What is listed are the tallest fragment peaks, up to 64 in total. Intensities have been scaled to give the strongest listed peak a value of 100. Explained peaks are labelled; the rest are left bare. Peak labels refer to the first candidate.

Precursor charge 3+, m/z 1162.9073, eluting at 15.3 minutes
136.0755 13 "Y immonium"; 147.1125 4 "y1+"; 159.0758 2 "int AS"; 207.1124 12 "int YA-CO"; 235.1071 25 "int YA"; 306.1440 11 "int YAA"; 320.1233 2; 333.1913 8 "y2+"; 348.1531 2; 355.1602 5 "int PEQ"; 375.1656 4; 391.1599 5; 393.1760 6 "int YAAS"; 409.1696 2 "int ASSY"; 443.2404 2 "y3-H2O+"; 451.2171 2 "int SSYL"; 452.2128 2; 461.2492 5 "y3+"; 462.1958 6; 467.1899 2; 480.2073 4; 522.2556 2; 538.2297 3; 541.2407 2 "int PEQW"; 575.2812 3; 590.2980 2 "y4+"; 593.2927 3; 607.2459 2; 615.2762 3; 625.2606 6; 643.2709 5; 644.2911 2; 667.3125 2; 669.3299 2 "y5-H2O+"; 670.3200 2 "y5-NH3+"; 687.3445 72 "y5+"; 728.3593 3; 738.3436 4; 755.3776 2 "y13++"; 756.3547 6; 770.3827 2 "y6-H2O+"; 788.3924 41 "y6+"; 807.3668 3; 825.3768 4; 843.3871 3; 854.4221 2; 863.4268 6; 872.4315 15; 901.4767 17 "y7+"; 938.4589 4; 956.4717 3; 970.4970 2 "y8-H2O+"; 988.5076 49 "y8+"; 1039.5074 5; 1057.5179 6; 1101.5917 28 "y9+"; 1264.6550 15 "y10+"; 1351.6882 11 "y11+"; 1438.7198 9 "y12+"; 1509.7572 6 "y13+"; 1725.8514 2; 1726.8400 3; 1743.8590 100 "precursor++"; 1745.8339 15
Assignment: AKAGVETTTPSKQSN(+0.98)NKYAASSYLSLTPEQWK - 40%; AKAGVETTTPSKQ(+0.98)SNNKYAASSYLSLTPEQWK - 25%; AKAGVETTTPSKQSNN(+0.98)KYAASSYLSLTPEQWK - 15%; AKAGVETTTPSKQSNNKYAASSYLSLTPEQWK with an M+1 precursor - 10%
Observed mass: 3485.700 Da

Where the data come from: The sample derives from Homo sapiens. The peptide ions were fragmented by HCD.